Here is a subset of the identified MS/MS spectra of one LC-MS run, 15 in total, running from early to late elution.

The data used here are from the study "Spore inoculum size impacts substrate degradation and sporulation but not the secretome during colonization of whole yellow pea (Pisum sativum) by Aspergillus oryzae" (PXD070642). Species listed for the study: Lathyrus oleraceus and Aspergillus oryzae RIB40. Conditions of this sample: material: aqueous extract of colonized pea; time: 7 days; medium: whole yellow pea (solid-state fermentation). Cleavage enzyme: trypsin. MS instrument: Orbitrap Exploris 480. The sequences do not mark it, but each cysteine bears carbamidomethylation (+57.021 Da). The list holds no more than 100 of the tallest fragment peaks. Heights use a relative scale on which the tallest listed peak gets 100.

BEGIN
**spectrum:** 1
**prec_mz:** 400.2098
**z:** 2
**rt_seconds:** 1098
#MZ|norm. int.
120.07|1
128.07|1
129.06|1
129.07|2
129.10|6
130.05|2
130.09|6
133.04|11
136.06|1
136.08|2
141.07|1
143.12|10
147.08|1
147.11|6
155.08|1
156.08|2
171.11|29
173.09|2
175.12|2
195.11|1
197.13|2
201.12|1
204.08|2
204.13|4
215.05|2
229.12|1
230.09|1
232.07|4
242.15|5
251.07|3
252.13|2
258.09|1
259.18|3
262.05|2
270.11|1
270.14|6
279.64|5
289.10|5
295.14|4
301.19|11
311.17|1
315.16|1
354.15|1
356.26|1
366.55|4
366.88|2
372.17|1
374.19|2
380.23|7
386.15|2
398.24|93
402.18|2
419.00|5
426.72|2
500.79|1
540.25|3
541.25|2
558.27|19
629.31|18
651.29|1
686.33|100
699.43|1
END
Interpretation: LGACPPGK
Estimated confidence: 0.99
Chemical formula: C34H58N10O10S; Mass error: -1.0 ppm
Labelled peaks: y1 +K 147.11 | y2 +G 204.13 | y3 +P 301.19 | y4 +P 398.24 | y5 +C 558.27 | y5 2+ 279.64 | y6 +A 629.31 | y6 2+ 315.16 | y7 +G 686.33 | b2 +LG 171.11 | b3 +A 242.15 | b4 +C 402.18 | y1-H2O 129.10 | y1-NH3 130.09 | y4-H2O 380.23 | y5-NH3 541.25 | a2 143.12 | a4 374.19 | internal GA 129.07 | internal PG 155.08 | internal PP 195.11 | internal AC-CO 204.08 | internal CP-CO 230.09 | internal AC 232.07 | internal PPG 252.13 | internal CP 258.09 | internal GAC 289.10 | internal GACP 386.15 | immonium C(cam) 133.04

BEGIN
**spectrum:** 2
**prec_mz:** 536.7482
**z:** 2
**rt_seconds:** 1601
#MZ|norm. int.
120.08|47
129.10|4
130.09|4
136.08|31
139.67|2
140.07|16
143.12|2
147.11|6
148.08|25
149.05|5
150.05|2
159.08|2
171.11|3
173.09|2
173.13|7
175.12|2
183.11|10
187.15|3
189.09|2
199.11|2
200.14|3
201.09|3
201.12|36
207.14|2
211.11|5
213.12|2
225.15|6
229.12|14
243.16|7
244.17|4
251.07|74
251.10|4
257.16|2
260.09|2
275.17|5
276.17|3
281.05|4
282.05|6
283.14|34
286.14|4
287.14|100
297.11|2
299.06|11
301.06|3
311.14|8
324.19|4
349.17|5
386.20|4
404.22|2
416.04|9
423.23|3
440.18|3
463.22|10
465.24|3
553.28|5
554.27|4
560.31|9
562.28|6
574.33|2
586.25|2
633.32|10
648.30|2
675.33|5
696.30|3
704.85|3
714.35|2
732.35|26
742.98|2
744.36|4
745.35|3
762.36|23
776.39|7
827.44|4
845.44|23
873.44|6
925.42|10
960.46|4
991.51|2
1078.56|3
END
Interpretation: FYEAVNSDK
Estimated confidence: 0.99
Chemical formula: C48H69N11O17; Mass error: -5.1 ppm
Labelled peaks: y1 +K 147.11 | y3 +SD 349.17 | y4 +N 463.22 | y5 +V 562.28 | y6 +A 633.32 | y7 +E 762.36 | y8 +Y 925.42 | b2 +FY 311.14 | b3 +E 440.18 | y1-H2O 129.10 | y1-NH3 130.09 | y7-H2O 744.36 | a2 283.14 | immonium F 120.08 | immonium Y 136.08
Likely co-fragmented peptide: EVLGDGVEQK (2+, m/z 537.28): b2 229.12 | y2 275.17 | y5 560.31 | y6 675.33 | y7 732.35 | y8 845.44

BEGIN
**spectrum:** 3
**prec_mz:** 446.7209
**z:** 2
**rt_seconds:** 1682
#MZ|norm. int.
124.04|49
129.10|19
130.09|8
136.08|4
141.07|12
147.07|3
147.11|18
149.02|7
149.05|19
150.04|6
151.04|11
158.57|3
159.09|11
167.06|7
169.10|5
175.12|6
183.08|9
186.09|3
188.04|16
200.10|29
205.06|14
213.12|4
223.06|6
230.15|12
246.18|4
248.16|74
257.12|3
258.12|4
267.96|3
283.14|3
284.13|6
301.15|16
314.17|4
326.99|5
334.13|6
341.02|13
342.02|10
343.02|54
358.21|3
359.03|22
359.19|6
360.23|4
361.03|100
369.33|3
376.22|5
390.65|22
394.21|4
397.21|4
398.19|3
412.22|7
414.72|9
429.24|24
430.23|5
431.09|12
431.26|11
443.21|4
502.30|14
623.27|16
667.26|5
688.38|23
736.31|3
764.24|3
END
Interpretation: GM[Oxidation]WAANVK
Estimated confidence: 0.90
Chemical formula: C39H61N11O11S; Mass error: -0.0 ppm
Labelled peaks: y1 +K 147.11 | y2 +V 246.18 | y3 +N 360.23 | y4 +A 431.26 | y5 +A 502.30 | y6 +W 688.38 | b2 +GM[Oxidation] 205.06 | y1-H2O 129.10 | y1-NH3 130.09 | b2-CH4SO 141.07 | b4-CH4SO 398.19 | precursor-CH4SO 2+ 414.72 | immonium W 159.09

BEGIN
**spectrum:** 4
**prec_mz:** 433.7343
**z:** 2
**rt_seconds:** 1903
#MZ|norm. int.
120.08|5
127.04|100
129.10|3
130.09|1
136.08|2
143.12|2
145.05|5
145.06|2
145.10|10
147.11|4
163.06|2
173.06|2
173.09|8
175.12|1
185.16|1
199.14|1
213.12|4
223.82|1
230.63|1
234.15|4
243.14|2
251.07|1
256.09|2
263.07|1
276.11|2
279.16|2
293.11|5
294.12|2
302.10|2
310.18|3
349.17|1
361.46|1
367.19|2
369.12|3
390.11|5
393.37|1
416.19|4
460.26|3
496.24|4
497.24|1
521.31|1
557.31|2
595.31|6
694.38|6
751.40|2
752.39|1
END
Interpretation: TAVVFDSK
Estimated confidence: 0.99
Chemical formula: C39H63N9O13; Mass error: -0.6 ppm
Labelled peaks: y1 +K 147.11 | y2 +S 234.15 | y3 +D 349.17 | y4 +F 496.24 | y5 +V 595.31 | y6 +V 694.38 | b2 +TA 173.09 | y1-H2O 129.10 | y1-NH3 130.09 | a2 145.10 | immonium F 120.08

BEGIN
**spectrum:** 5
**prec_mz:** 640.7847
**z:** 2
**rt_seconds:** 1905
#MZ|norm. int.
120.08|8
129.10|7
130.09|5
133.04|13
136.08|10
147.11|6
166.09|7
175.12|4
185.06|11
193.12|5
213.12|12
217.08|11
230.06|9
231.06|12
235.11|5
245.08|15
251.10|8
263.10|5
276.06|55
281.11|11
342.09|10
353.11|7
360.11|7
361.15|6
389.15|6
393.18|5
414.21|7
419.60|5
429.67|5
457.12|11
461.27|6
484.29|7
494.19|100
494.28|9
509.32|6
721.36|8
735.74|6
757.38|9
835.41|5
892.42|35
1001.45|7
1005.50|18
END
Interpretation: CDIGNMESVQK
Estimated confidence: 0.99
Chemical formula: C50H85N15O20S2; Mass error: +0.9 ppm
Labelled peaks: y1 +K 147.11 | y4 +SVQ 461.27 | y6 +ME 721.36 | y7 +N 835.41 | y8 +G 892.42 | y9 +I 1005.50 | b2 +CD 276.06 | b3 +I 389.15 | y1-H2O 129.10 | y1-NH3 130.09 | a1 133.04 | a3 361.15

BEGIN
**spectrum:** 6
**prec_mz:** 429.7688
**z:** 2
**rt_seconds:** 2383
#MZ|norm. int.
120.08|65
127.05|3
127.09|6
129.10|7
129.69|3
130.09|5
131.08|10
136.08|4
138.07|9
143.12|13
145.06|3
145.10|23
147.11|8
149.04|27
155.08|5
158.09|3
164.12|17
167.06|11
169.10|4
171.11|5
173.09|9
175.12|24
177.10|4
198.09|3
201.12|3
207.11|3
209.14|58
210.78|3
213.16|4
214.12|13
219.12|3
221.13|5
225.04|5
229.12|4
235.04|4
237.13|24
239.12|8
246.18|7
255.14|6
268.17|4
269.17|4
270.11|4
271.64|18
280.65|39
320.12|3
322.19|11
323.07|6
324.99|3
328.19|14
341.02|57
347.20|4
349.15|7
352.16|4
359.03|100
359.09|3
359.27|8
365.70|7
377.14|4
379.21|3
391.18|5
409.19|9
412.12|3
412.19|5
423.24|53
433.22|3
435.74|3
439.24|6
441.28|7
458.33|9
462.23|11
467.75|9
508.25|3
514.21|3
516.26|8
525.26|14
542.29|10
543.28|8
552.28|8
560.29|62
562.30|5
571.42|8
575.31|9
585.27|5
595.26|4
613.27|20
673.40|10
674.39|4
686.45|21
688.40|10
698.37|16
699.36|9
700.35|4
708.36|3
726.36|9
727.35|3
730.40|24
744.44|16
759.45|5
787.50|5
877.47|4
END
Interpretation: ATDIVIVK
Estimated confidence: 0.90
Chemical formula: C39H71N9O12; Mass error: +1.0 ppm
Labelled peaks: y1 +K 147.11 | y2 +V 246.18 | y3 +I 359.27 | y4 +V 458.33 | y5 +I 571.42 | y6 +D 686.45 | y7 +T 787.50 | b2 +AT 173.09 | y1-H2O 129.10 | y1-NH3 130.09 | b2-H2O 155.08 | b3-H2O 270.11 | a2 145.10
Likely co-fragmented peptide: HVDGFGIHTFR (3+, m/z 429.22): y1 175.12 | b2 237.13 | y2 322.19 | b3 352.16 | b4 409.19 | y3 423.24 | y4 560.29 | b6 613.27 | b7 726.36 | y6 730.40 | y7 877.47

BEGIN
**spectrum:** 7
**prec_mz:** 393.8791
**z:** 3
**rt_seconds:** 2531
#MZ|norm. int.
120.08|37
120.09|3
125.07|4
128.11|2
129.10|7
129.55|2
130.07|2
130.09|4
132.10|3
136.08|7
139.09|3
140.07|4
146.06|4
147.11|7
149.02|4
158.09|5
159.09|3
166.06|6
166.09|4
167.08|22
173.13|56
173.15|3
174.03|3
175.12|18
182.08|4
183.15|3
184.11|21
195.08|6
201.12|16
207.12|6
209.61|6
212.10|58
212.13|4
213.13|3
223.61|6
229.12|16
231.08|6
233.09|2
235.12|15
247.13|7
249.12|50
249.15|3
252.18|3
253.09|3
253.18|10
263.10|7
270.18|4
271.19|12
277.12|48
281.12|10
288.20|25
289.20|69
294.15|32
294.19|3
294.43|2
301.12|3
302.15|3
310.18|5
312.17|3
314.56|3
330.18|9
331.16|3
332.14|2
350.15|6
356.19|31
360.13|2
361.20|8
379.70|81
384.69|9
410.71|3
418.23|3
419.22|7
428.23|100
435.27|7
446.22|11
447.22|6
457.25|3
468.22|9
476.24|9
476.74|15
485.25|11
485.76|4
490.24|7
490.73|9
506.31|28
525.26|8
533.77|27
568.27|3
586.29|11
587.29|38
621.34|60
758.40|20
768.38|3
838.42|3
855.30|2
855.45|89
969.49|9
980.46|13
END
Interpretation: IPNPHDAFLR
Estimated confidence: 0.99
Chemical formula: C54H82N16O14; Mass error: -3.5 ppm
Labelled peaks: y1 +R 175.12 | y3 +FL 435.27 | y4 +A 506.31 | y5 +D 621.34 | y6 +H 758.40 | y6 2+ 379.70 | y7 +P 855.45 | y7 2+ 428.23 | y8 +N 969.49 | y8 2+ 485.25 | y9 2+ +P 533.77 | y9 3+ 356.19 | y1-NH3 158.09 | y7-NH3 838.42 | y7-H2O 2+ 419.22 | y8-H2O 2+ 476.24 | y8-NH3 2+ 476.74 | y9-NH3 2+ 525.26 | a2 183.15 | internal PHD 350.15 | immonium F 120.08

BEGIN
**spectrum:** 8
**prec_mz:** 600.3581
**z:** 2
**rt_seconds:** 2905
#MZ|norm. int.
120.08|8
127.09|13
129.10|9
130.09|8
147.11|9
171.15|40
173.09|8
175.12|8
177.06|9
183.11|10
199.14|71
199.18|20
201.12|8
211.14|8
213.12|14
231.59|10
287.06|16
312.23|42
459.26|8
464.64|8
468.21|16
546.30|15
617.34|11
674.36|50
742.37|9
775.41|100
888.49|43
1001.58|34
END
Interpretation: VVLITGASGGIGR
Estimated confidence: 0.99
Chemical formula: C52H94N16O16; Mass error: -1.4 ppm
Labelled peaks: y1 +R 175.12 | y5 459.26 | y6 +S 546.30 | y7 +A 617.34 | y8 +G 674.36 | y9 +T 775.41 | y10 +I 888.49 | y11 +L 1001.58 | b2 +VV 199.14 | b3 +L 312.23 | a2 171.15

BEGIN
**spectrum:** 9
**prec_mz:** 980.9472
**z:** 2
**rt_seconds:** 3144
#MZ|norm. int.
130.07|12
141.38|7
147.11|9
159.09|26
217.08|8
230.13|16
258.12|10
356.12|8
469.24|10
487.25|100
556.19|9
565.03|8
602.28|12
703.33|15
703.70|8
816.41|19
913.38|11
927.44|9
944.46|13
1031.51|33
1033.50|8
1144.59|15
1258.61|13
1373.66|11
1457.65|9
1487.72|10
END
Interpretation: WADTNDNLSQLTDPQDK
Estimated confidence: 0.99
Chemical formula: C82H125N23O33; Mass error: -0.6 ppm
Labelled peaks: y1 +K 147.11 | y4 +PQD 487.25 | y5 +D 602.28 | y6 +T 703.33 | y7 +L 816.41 | y8 +Q 944.46 | y9 +S 1031.51 | y10 +L 1144.59 | y11 +N 1258.61 | y12 +D 1373.66 | y13 +N 1487.72 | b2 +WA 258.12 | y4-H2O 469.24 | y8-NH3 927.44 | b8-NH3 913.38 | a2 230.13 | internal DT 217.08 | immonium W 159.09

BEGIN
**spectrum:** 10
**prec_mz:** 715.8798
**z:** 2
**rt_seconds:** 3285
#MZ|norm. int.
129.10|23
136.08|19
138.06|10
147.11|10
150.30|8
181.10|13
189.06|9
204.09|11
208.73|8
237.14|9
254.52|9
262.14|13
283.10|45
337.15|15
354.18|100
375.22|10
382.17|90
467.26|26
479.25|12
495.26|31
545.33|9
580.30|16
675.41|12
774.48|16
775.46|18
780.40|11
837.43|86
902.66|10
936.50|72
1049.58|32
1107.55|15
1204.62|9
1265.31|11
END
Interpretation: [Gln->pyro-Glu]-QGNVIVGSITTSSGK
Estimated confidence: 0.99
Chemical formula: C60H103N17O23; Mass error: +2.6 ppm
Labelled peaks: y1 +K 147.11 | y5 479.25 | y6 +T 580.30 | y8 +SI 780.40 | y9 +G 837.43 | y10 +V 936.50 | y11 +I 1049.58 | b3 +[Gln->pyro-Glu]-QGN 283.10 | b4 +V 382.17 | b5 +I 495.26 | y1-H2O 129.10 | a4 354.18 | a5 467.26

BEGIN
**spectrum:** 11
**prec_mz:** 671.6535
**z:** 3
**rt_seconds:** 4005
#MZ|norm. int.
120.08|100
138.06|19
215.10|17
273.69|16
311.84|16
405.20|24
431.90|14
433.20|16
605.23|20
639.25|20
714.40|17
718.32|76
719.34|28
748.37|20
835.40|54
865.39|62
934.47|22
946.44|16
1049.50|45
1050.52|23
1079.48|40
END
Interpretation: M[Oxidation]DRDALFVDVSTELEEK
Estimated confidence: 0.99
Chemical formula: C85H137N21O33S; Mass error: -1.1 ppm
Labelled peaks: y3 +EEK 405.20 | y6 +TEL 748.37 | y7 +S 835.40 | y8 +V 934.47 | y9 +D 1049.50 | b5 605.23 | b6 +L 718.32 | b7 +F 865.39 | b7 2+ 433.20 | b9 +VD 1079.48 | b8-H2O 946.44 | internal VD 215.10 | immonium F 120.08

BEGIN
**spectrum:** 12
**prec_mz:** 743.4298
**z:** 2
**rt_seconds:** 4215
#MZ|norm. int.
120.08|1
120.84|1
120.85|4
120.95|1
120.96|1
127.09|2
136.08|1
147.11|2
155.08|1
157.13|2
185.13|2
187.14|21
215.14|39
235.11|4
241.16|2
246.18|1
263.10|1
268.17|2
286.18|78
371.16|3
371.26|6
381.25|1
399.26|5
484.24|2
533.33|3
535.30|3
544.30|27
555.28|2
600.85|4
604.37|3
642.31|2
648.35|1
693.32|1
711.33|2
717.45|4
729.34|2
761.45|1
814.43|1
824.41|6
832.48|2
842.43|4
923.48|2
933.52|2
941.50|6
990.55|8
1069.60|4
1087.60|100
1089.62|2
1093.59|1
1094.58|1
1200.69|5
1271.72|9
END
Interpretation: LTALEKAELALADK
Estimated confidence: 0.90
Chemical formula: C66H116N16O22; Mass error: +0.0 ppm
Labelled peaks: y1 +K 147.11 | y10 1087.60 | y10 2+ 544.30 | y11 +L 1200.69 | y11 2+ 600.85 | y12 +A 1271.72 | b2 +LT 215.14 | b3 +A 286.18 | b4 +L 399.26 | y10-H2O 1069.60 | y10-H2O 2+ 535.30 | b3-H2O 268.17 | b4-H2O 381.25 | a2 187.14 | a4 371.26 | internal AL-CO 157.13 | internal AL 185.13

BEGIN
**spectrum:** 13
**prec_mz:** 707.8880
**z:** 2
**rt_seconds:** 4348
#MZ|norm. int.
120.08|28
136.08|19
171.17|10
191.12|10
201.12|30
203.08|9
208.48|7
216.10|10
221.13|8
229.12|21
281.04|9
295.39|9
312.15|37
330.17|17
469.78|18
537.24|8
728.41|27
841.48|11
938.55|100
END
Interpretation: DITFPISIANAPR
Estimated confidence: 0.90
Chemical formula: C64H103N17O19; Mass error: -0.1 ppm
Labelled peaks: y7 728.41 | y8 +I 841.48 | y9 +P 938.55 | y9 2+ 469.78 | b2 +DI 229.12 | b3 +T 330.17 | b3-H2O 312.15 | a2 201.12 | immonium F 120.08

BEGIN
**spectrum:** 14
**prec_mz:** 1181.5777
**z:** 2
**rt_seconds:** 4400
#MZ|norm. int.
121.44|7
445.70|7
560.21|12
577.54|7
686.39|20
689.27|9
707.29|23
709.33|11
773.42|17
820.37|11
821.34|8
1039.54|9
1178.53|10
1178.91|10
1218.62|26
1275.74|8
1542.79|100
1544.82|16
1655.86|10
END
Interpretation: DGAGQMFIPLNPNAYSPNTLNK
Estimated confidence: 0.90
Chemical formula: C104H160N28O33S; Mass error: -0.6 ppm
Labelled peaks: y6 686.39 | y7 +S 773.42 | y11 1218.62 | y14 +PLN 1542.79 | y15 +I 1655.86 | b6 560.21 | b7 +F 707.29 | b8 +I 820.37 | b7-H2O 689.27

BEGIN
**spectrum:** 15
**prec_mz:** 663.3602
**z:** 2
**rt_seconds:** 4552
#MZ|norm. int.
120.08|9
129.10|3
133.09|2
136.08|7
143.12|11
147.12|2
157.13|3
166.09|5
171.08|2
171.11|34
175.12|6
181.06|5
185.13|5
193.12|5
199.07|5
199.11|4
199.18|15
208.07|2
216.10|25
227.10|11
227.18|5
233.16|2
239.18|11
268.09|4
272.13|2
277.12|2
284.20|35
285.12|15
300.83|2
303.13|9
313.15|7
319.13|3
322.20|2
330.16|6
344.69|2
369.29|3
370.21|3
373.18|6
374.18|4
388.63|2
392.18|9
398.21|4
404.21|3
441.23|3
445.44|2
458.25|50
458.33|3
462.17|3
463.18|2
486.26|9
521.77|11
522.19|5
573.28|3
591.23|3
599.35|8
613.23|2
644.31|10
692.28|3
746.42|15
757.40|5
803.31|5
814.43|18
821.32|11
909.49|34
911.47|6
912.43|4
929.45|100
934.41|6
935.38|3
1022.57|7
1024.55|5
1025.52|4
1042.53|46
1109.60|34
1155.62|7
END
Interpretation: VAIIDGLADPWR
Estimated confidence: 0.99
Chemical formula: C61H96N16O17; Mass error: -6.1 ppm
Labelled peaks: y1 +R 175.12 | y3 +PW 458.25 | y4 +D 573.28 | y5 +A 644.31 | y6 +L 757.40 | y7 +G 814.43 | y8 +D 929.45 | y9 +I 1042.53 | y9 2+ 521.77 | y10 +I 1155.62 | b2 +VA 171.11 | b3 +I 284.20 | y3-NH3 441.23 | y8-NH3 912.43 | a2 143.12 | internal AI-CO 157.13 | internal AI 185.13 | internal II-CO 199.18 | internal II 227.18